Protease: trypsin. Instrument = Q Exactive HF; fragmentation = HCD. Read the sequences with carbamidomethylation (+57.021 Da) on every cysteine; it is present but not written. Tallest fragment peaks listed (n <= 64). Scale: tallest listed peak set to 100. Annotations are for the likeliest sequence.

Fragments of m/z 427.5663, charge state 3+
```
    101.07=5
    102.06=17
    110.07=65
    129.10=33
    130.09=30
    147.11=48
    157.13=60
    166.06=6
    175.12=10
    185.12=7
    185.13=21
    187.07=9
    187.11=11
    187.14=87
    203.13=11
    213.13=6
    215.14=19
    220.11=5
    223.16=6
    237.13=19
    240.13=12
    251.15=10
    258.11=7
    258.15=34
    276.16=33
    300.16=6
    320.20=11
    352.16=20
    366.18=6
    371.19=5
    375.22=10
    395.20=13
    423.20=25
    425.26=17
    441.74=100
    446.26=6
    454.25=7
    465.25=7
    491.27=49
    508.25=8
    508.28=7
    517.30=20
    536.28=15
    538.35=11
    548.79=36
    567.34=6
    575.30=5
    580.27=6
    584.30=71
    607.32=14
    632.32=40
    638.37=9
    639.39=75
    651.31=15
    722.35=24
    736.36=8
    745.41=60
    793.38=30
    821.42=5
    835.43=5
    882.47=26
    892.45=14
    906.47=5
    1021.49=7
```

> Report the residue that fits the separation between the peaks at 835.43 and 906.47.
The two peaks differ by 71.04; this matches alanine (A), residue mass 71.04.

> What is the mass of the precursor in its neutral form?
Multiplying (m/z − 1.00728) by 3 gives a neutral mass of 1279.677 Da.

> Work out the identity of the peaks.
147.11 y1 +K
276.16 y2 +E
375.22 y3 +V
446.26 y4 +A
517.30 y5 +A
632.32 y6 +D
745.41 y7 +L
882.47 y8 +H
441.74 y8++
491.27 y9++ +V
548.79 y10++ +D
584.30 y11++ +A
185.13 b2 +LA
300.16 b3 +D
536.28 b5 +VH
835.43 b8 +LDA
906.47 b9 +A
129.10 y1-H2O
130.09 y1-NH3
258.15 y2-H2O
575.30 y11-H2O++
157.13 a2
508.28 a5
187.07 internal AD
223.16 internal HL-CO
237.13 internal VH
251.15 internal HL
258.11 internal DAA
352.16 internal DVH
366.18 internal HLD
371.19 internal LDAA
423.20 internal ADVH
465.25 internal DVHL
102.06 imm E
110.07 imm H

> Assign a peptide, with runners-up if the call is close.
LADVHLDAAVEK, probability 99%

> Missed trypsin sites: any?
None.

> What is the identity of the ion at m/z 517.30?
m/z 517.30 is identified as y5, representing the last 5 residues (AAVEK), charge 1+.

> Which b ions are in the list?
b2, b3, b5, b8 and b9.

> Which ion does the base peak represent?
The peak at m/z 441.74 is the ion y8++, which here means the last 8 residues (HLDAAVEK), charge 2+.